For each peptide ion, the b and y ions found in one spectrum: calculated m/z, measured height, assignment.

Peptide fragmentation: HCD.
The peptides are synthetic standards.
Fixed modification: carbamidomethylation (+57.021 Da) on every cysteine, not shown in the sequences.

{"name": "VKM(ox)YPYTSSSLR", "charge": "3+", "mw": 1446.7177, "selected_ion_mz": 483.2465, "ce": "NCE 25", "m_z": [175.1190, 228.1707, 231.6372, 269.6383, 275.1532, 288.2030, 318.1647, 325.6770, 375.2061, 375.2350, 399.6964, 407.2087, 450.2202, 455.7351, 462.2671, 493.7362, 537.2667, 538.2694, 549.2991, 610.7844, 635.3221, 637.3103, 650.3468, 674.8319, 798.3855, 813.4101, 899.4332, 910.4629, 986.4652, 1073.5262, 1220.5616], "ab": [0.04, 0.05, 0.01, 0.01, 0.06, 0.03, 0.20, 0.08, 0.02, 0.16, 0.15, 0.01, 0.12, 0.08, 0.47, 0.02, 0.01, 0.16, 1.00, 0.01, 0.16, 0.01, 0.94, 0.11, 0.16, 0.10, 0.04, 0.03, 0.01, 0.01, 0.01], "ion": ["y1", "b2", "y4^2+", "b4^2+", "y5^2+", "y2", "b5^2+", "y6^2+", "b3", "y3", "b6^2+", "y7^2+", "b7^2+", "y8^2+", "y4", "b8^2+", "y9^2+", "b4", "y5", "y10^2+", "b5", "b11^2+", "y6", "y11^2+", "b6", "y7", "b7", "y8", "b8", "y9", "y10"]}

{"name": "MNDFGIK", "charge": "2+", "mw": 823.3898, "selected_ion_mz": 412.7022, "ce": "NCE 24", "m_z": [147.1128, 246.0907, 260.1969, 317.2183, 347.1819, 361.1176, 464.2867, 508.1860, 565.2075, 579.3137, 678.2916, 693.3566], "ab": [0.10, 0.08, 0.03, 0.08, 0.01, 0.04, 0.17, 0.01, 0.01, 0.34, 0.01, 1.00], "ion": ["y1", "b2", "y2", "y3", "y6^2+", "b3", "y4", "b4", "b5", "y5", "b6", "y6"]}

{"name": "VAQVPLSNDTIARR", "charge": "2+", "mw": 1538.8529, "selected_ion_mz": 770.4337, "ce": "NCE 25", "m_z": [171.1128, 175.1190, 299.1714, 398.2398, 571.8174, 616.3889, 685.3810, 720.8995, 924.4785, 1142.6277, 1365.7485], "ab": [0.13, 0.30, 1.00, 0.49, 0.82, 0.97, 0.25, 0.17, 0.52, 0.66, 0.28], "ion": ["b2", "y1", "b3", "b4", "y10^2+", "y5", "y12^2+", "y13^2+", "b9", "y10", "b13"]}

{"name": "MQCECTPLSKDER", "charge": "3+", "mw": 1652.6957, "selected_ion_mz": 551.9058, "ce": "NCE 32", "m_z": [175.1190, 260.1064, 304.1616, 419.1885, 422.7298, 473.2536, 547.2834, 553.2690, 617.7902, 634.3155, 697.8056, 747.3995, 844.4523, 945.5000, 1105.5306], "ab": [0.31, 0.25, 0.46, 0.13, 0.35, 0.06, 0.15, 0.24, 0.14, 0.45, 0.56, 0.16, 1.00, 0.21, 0.17], "ion": ["y1", "b2", "y2", "y3", "y7^2+", "y8^2+", "y4", "y9^2+", "y10^2+", "y5", "y11^2+", "y6", "y7", "y8", "y9"]}

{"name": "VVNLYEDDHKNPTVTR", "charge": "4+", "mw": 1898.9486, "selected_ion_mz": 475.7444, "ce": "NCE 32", "m_z": [175.1190, 199.1441, 276.1666, 287.1714, 313.1870, 344.1928, 356.5246, 375.2350, 408.2403, 426.2711, 475.5650, 476.2827, 476.7698, 492.2356, 529.9302, 534.2833, 573.3355, 591.7968, 656.3180, 687.3784, 737.8497, 794.3917, 815.4734, 851.4132, 952.5323, 1067.5592, 1182.5862, 1311.6288], "ab": [0.11, 0.28, 0.11, 0.12, 0.10, 0.02, 0.01, 0.14, 0.02, 0.02, 0.02, 0.25, 0.47, 0.05, 0.03, 0.13, 0.61, 0.22, 0.46, 0.48, 1.00, 0.18, 0.20, 0.06, 0.06, 0.01, 0.02, 0.01], "ion": ["y1", "b2", "y2", "y5^2+", "b3", "y6^2+", "y9^3+", "y3", "y7^2+", "b4", "b12^3+", "y4", "y8^2+", "y12^3+", "y13^3+", "y9^2+", "y5", "y10^2+", "y11^2+", "y6", "y12^2+", "y13^2+", "y7", "y14^2+", "y8", "y9", "y10", "y11"]}

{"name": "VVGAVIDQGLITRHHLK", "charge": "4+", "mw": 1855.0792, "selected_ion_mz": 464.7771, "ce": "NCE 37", "m_z": [147.1128, 199.1441, 256.1656, 260.1969, 327.2027, 396.2354, 397.2558, 426.2711, 452.7774, 534.3143, 534.3147, 537.8302, 601.8594, 659.3729, 690.4158, 715.9150, 765.4492, 791.4635, 904.5475, 1017.6316, 1074.6531, 1317.7386], "ab": [0.36, 0.39, 0.43, 0.31, 1.00, 0.07, 0.26, 0.25, 0.12, 0.07, 0.07, 0.37, 0.18, 0.32, 0.10, 0.23, 0.05, 0.36, 0.21, 0.06, 0.20, 0.05], "ion": ["y1", "b2", "b3", "y2", "b4", "y6^2+", "y3", "b5", "y7^2+", "y14^3+", "y4", "y9^2+", "y10^2+", "y11^2+", "y5", "y12^2+", "y13^2+", "y6", "y7", "y8", "y9", "y11"]}

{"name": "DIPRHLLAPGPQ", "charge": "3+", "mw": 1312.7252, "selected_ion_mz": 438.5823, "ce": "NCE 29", "m_z": [147.0764, 229.1183, 244.1292, 301.1506, 310.1692, 366.7112, 398.2034, 423.2532, 458.7718, 469.2405, 482.2722, 507.2982, 535.8089, 543.3143, 619.3311, 732.4152, 845.4992, 916.5363, 1070.6106], "ab": [0.12, 0.04, 0.21, 0.02, 0.02, 0.12, 0.04, 0.15, 0.52, 0.02, 0.01, 0.04, 1.00, 0.02, 0.06, 0.05, 0.11, 0.14, 0.01], "ion": ["y1", "b2", "y2", "y3", "b5^2+", "b6^2+", "y4", "b7^2+", "b8^2+", "y5", "b4", "b9^2+", "b10^2+", "y10^2+", "b5", "b6", "b7", "b8", "b10"]}

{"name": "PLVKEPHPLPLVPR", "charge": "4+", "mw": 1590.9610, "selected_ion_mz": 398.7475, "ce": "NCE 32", "m_z": [136.5895, 175.1190, 186.1237, 211.1441, 272.1717, 284.1787, 291.1921, 310.2125, 337.8710, 370.2220, 371.2401, 401.2345, 438.3075, 449.7609, 484.3242, 506.3029, 554.8293, 567.3501, 581.3770, 611.3713, 664.4028, 801.4617, 898.5145, 1011.5986], "ab": [0.05, 0.38, 0.02, 0.29, 1.00, 0.01, 0.04, 0.06, 0.02, 0.02, 0.29, 0.20, 0.01, 0.20, 0.11, 0.65, 0.07, 0.05, 0.10, 0.15, 0.01, 0.18, 0.03, 0.10], "ion": ["y2^2+", "y1", "y3^2+", "b2", "y2", "b5^2+", "y5^2+", "b3", "b9^3+", "b10^3+", "y3", "b7^2+", "b4", "b8^2+", "y4", "b9^2+", "b10^2+", "b5", "y5", "b11^2+", "b6", "b7", "b8", "b9"]}

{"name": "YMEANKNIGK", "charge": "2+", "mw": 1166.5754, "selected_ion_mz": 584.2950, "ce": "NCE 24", "m_z": [147.1128, 204.1343, 295.1111, 317.2183, 424.1537, 431.2613, 437.2431, 495.1908, 502.7633, 559.3562, 673.3992, 744.4363, 851.3716, 873.4789, 964.4557, 1004.5193, 1021.4772], "ab": [0.08, 0.24, 0.51, 0.09, 0.20, 0.05, 0.44, 0.03, 0.56, 0.04, 0.21, 0.36, 0.04, 1.00, 0.22, 0.10, 0.04], "ion": ["y1", "y2", "b2", "y3", "b3", "y4", "y8^2+", "b4", "y9^2+", "y5", "y6", "y7", "b7", "y8", "b8", "y9", "b9"]}